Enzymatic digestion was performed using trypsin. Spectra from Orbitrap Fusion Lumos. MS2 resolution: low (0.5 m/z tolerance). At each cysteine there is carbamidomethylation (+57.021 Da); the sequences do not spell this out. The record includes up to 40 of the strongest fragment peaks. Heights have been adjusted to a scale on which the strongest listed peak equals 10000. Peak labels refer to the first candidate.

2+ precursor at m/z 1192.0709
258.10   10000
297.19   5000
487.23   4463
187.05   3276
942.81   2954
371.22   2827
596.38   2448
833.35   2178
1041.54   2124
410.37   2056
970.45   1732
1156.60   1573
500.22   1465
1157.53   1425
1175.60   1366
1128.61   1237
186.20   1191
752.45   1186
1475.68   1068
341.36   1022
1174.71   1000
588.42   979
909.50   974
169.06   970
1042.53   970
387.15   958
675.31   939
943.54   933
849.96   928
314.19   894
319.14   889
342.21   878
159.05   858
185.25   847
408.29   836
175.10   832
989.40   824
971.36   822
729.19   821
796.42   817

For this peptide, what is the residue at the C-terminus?
Lysine [K].

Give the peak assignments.
258.10  b3
487.23  y5
187.05  b2
371.22  b4
833.35  y9
1041.54  y11
970.45  y10
500.22  b5
588.42  y6
909.50  b9
169.06  b2-H2O
1042.53  y11 M+1
675.31  y7
319.14  y3
159.05  a2
971.36  y10 M+1
796.42  b8

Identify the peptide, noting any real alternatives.
1) DAAIEPAQIGYVNAHGTSTPAGDK (0.90)

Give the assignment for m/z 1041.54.
For m/z 1041.54, the assignment is y11: the last 11 residues (AHGTSTPAGDK), charge 1+.

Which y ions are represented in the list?
y3, y5, y6, y7, y9, y10 and y11.

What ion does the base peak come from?
The peak at m/z 258.10 is assigned to b3, which represents the first 3 residues (DAA), charge 1+.

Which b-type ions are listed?
b2, b3, b4, b5, b8 and b9.